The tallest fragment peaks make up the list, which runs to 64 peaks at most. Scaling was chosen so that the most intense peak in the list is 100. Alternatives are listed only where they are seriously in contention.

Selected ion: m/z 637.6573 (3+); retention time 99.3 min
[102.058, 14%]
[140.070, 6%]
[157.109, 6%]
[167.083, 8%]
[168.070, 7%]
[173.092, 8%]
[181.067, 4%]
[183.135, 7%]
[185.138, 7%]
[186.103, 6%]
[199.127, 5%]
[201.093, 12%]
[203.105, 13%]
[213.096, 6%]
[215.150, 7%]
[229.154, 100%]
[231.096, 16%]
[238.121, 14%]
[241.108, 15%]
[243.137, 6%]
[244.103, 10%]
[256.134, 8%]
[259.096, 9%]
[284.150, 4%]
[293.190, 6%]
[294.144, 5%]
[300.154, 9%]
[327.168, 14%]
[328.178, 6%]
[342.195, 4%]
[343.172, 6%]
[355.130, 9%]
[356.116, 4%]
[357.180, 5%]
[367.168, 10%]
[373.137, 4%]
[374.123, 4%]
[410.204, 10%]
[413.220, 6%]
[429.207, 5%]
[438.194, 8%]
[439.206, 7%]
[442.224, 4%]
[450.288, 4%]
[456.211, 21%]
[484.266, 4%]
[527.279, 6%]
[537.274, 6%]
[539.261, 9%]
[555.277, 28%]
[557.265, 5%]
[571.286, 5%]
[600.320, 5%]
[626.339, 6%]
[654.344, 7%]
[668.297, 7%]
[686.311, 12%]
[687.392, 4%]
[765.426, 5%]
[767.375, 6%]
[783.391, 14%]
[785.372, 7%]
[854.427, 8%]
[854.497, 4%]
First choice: TEPSAAEVVEAIEENLPI, fairly confident
Modified residues: none; Elemental formula: C83H135N19O32; Mass error: -1.0 ppm; Backbone bonds with an ion: 5 of 17; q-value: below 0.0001; Protein match: Glutathione peroxidase (Cgl2591, Q8NMI2); Protein positions: 142-159; Species: Corynebacterium glutamicum; Order taken from the database: T1-E2, P3-A6, V9-L16, P17-I18
Fragment annotation:
y2: 229.15
b2: 231.10
b6: 557.27
b7: 686.31
b8: 785.37
b7-H2O: 668.30
b8-H2O: 767.38
a2: 203.11
a3: 300.15
internal-PSAA: 327.17
internal-ENL: 357.18
internal-EEN: 373.14
internal-PSAAE: 456.21
internal-PSAAEV: 555.28

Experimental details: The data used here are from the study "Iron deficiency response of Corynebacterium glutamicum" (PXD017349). Species of origin: Corynebacterium glutamicum ATCC 13032. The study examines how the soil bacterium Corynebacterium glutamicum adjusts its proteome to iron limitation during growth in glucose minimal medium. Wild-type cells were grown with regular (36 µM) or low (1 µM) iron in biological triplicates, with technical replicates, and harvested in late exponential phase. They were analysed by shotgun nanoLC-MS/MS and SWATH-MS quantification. Experimental condition: strain: ATCC 13032; genotype: wild type; material: cells; medium: glucose minimal medium; time: late exponential phase; treatment: regular iron; dose: 36 µM iron. The protease used was trypsin. Acquisition was done on TripleTOF 6600.